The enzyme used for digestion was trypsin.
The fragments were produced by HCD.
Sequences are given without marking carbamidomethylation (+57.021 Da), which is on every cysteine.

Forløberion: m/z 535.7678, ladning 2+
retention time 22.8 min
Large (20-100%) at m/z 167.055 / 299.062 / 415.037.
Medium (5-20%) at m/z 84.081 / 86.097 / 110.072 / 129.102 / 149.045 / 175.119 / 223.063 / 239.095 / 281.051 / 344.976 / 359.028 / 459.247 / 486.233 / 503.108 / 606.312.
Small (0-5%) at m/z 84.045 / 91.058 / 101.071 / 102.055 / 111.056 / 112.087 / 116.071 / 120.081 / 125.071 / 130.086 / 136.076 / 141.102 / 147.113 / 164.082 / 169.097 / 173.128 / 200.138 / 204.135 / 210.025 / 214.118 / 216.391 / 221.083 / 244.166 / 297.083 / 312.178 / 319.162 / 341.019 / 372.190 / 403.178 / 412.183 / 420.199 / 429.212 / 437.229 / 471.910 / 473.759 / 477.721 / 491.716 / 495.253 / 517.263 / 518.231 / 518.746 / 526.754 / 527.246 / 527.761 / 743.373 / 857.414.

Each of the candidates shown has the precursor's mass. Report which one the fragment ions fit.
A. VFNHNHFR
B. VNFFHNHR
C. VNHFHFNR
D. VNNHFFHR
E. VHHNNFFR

D, peptide VNNHFFHR. b and y ions matched: 3 for A, 6 for B, 5 for C, 10 for D and 2 for E.

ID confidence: 0.99
Ion assignments: 110.07 H immonium, 112.09 R-NH3 immonium, 120.08 F immonium, 175.12 y(1), 214.12 b(2), 312.18 y(2), 372.19 y(5) 2+, 429.21 y(6) 2+, 459.25 y(3), 477.72 y(7)-NH3 2+, 486.23 y(7) 2+, 606.31 y(4), 743.37 y(5), 857.41 y(6)